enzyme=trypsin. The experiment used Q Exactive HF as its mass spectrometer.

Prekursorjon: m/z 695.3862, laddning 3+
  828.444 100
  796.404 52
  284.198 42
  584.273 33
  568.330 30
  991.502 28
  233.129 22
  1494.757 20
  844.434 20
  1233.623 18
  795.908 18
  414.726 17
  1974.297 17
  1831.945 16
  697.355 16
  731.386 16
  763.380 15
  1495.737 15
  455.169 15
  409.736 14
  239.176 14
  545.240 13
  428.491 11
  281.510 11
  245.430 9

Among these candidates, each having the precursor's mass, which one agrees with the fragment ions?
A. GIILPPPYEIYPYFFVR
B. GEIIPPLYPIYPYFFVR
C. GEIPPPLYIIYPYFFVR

A

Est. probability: 90%
Peak annotations: y4 at 568.330, y5 at 731.386, y6 at 828.444, y6 2+ at 414.726, y7 at 991.502, y9 at 1233.623, y12 2+ at 795.908, y13 2+ at 844.434, b3 at 284.198, int(PPPYE) at 584.273, int(PPPYEI) at 697.355